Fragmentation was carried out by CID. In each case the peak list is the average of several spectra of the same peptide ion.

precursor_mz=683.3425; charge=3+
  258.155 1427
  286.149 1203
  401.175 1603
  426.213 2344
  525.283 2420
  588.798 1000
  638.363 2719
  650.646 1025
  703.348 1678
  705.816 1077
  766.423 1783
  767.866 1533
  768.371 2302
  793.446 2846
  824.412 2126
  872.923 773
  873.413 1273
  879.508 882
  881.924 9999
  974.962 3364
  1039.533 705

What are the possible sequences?
1) VWDLETQHC[Carbamidomethyl]LQIVGGHR | 0.99

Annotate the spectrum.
{"426.213": "y4", "525.283": "y5 +V", "638.363": "y6 +I", "766.423": "y7 +Q", "879.508": "y8 +L", "1039.533": "y9 +C[Carbamidomethyl]", "588.798": "y10++ +H", "703.348": "y12++ +TQ", "767.866": "y13++ +E", "824.412": "y14++ +L", "881.924": "y15++ +D", "974.962": "y16++ +W", "286.149": "b2 +VW", "401.175": "b3 +D", "705.816": "b11++", "872.923": "y15-H2O++", "873.413": "y15-NH3++", "258.155": "a2", "768.371": "y13++ M+1"}